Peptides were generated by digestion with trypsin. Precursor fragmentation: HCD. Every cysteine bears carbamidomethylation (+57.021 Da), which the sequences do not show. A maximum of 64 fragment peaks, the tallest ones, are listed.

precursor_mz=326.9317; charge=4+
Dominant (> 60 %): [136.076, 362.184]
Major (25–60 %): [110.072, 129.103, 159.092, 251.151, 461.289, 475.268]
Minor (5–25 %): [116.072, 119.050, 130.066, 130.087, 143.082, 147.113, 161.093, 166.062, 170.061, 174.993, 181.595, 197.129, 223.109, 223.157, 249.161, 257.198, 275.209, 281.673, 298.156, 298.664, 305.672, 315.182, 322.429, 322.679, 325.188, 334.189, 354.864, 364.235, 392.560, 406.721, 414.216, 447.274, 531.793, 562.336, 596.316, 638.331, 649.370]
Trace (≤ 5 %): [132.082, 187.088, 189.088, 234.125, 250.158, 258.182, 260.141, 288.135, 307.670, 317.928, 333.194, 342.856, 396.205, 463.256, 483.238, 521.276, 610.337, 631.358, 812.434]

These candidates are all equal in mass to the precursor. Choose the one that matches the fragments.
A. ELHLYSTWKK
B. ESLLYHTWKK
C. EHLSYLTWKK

A

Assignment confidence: confident, 99%
Ion assignments: y1 at 147.11, y2 at 275.21, y3 at 461.29, y4 at 562.34, y4 2+ at 281.67, y5 at 649.37, y5 2+ at 325.19, y6 at 812.43, y6 2+ at 406.72, y8 2+ at 531.79, y8 3+ at 354.86, y9 3+ at 392.56, y1-H2O at 129.10, y1-NH3 at 130.09, y2-H2O at 257.20, y2-NH3 at 258.18, y5-H2O at 631.36, b3-H2O at 362.18, b3-H2O 2+ at 181.60, b4-H2O at 475.27, b5-H2O at 638.33, p-H2O 4+ at 322.43, int(ST-CO) at 161.09, int(ST) at 189.09, int(LH-CO) at 223.16, int(LH) at 251.15, int(TW-CO) at 260.14, int(TW) at 288.14, int(WK) at 315.18, int(LHL) at 364.24, int(HLY) at 414.22, H immonium at 110.07, Y immonium at 136.08, W immonium at 159.09, p-H2O 4+ isotope at 322.68